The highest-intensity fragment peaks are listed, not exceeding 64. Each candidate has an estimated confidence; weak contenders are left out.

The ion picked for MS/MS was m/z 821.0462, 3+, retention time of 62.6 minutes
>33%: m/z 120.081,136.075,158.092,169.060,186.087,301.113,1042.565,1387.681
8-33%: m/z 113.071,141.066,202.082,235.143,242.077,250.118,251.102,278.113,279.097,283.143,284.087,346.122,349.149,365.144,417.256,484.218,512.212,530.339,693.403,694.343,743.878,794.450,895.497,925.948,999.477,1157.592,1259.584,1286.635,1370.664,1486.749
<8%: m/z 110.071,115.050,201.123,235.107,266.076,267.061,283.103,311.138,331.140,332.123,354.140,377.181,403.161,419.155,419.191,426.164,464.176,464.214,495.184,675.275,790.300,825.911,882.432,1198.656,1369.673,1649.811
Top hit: NADYFSNYVTEDFTTYINRK, near certain
Modified residues: none; Monoisotopic mass: 2460.1234 Da; Bond coverage: 16 of 19; Protein: OTU domain-containing protein 5 (OTUD5, Q96G74); Organism: Homo sapiens; Neutral mass: 2460.117 Da; Stretches of unproven order: N1-A2, N18-K20
Marked peaks:
- 417.256: y3
- 530.339: y4
- 693.403: y5
- 794.450: y6
- 895.497: y7
- 1042.565: y8
- 1157.592: y9
- 1286.635: y10
- 1387.681: y11
- 694.343: y11^2
- 1486.749: y12
- 743.878: y12^2
- 1649.811: y13
- 882.432: y14^2
- 925.948: y15^2
- 999.477: y16^2
- 186.087: b2
- 301.113: b3
- 464.176: b4
- 1369.673: y11-H2O
- 1370.664: y11-NH3
- 169.060: b2-NH3
- 283.103: b3-H2O
- 284.087: b3-NH3
- 158.092: a2
- 201.123: int(VT)
- 202.082: int(SN)
- 235.107: int(FS)
- 250.118: int(NY-CO)
- 251.102: int(DY-CO)
- 278.113: int(NY)
- 279.097: int(DY)
- 283.143: int(YF-CO)
- 311.138: int(YF)
- 331.140: int(FSN-H2O)
- 346.122: int(TED)
- 349.149: int(FSN)
- 365.144: int(SNY)
- 377.181: int(NYV)
- 426.164: int(DYF)
- 464.214: int(SNYV)
- 512.212: int(YFSN)
- 120.081: imm F
- 136.075: imm Y

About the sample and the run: Sample species: Homo sapiens. Enzyme: trypsin. Fragmentation type: HCD.